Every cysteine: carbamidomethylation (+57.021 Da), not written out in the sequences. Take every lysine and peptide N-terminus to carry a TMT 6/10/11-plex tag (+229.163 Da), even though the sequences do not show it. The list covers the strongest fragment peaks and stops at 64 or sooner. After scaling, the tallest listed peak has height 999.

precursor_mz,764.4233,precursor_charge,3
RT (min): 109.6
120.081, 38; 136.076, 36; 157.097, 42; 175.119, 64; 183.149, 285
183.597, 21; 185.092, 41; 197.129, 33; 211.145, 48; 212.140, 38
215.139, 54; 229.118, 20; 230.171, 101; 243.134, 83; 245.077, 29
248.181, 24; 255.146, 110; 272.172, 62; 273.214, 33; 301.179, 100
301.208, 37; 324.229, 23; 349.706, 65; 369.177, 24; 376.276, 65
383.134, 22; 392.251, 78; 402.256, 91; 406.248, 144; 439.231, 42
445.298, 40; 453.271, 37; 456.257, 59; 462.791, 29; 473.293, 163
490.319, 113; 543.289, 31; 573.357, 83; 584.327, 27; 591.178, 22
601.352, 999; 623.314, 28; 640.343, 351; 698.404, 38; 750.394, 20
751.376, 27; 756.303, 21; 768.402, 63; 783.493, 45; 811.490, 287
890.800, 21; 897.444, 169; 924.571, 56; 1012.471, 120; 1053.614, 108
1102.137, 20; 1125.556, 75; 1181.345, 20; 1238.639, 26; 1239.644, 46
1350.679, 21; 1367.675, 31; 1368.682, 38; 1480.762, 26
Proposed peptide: ATAQPIIEILDEQPSPSPR (99%)
Precursor mass error: +4.8 ppm
Backbone bonds with an ion: 17 of 18
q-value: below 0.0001
Protein match: Sp110 nuclear body protein (Sp110, Q8BVK9)
Measured neutral mass: 2290.248 Da
Identified fragments:
120.081, 38 ?; 136.076, 36 ?; 157.097, 42 int PS-CO; 175.119, 64 y1; 183.149, 285 int PI-CO
183.597, 21 ?; 185.092, 41 int PS; 197.129, 33 ?; 211.145, 48 int PI; 212.140, 38 ?
215.139, 54 int IE-CO; 229.118, 20 int LD; 230.171, 101 intact tag; 243.134, 83 int IE; 245.077, 29 int DE
248.181, 24 ?; 255.146, 110 y2-NH3; 272.172, 62 y2; 273.214, 33 a1; 301.179, 100 ?
301.208, 37 b1; 324.229, 23 int PII; 349.706, 65 ?; 369.177, 24 int PSPS; 376.276, 65 ?
383.134, 22 ?; 392.251, 78 ?; 402.256, 91 b2; 406.248, 144 ?; 439.231, 42 y4-NH3
445.298, 40 a3; 453.271, 37 int PIIE; 456.257, 59 y4; 462.791, 29 ?; 473.293, 163 b3
490.319, 113 ?; 543.289, 31 y5; 573.357, 83 a4; 584.327, 27 b4-NH3; 591.178, 22 ?
601.352, 999 b4; 623.314, 28 y6-NH3; 640.343, 351 y6; 698.404, 38 b5; 750.394, 20 y7-H2O
751.376, 27 y7-NH3; 756.303, 21 ?; 768.402, 63 y7; 783.493, 45 a6; 811.490, 287 b6
890.800, 21 ?; 897.444, 169 y8; 924.571, 56 b7; 1012.471, 120 y9; 1053.614, 108 b8
1102.137, 20 ?; 1125.556, 75 y10; 1181.345, 20 ?; 1238.639, 26 y11; 1239.644, 46 ?
1350.679, 21 ?; 1367.675, 31 y12; 1368.682, 38 y12 iso1; 1480.762, 26 y13

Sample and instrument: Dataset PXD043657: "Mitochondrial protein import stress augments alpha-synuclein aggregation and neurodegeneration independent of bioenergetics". Source species: Mus musculus. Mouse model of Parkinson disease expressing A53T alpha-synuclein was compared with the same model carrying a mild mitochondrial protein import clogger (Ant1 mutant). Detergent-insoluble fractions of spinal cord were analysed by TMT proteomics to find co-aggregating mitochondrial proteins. The sample: material: spinal cord, Triton X-100 insoluble fraction; extract: 0.5% Triton X-100 insoluble fraction. Peptides were produced with trypsin as the protease. These spectra were measured on Orbitrap Fusion Lumos.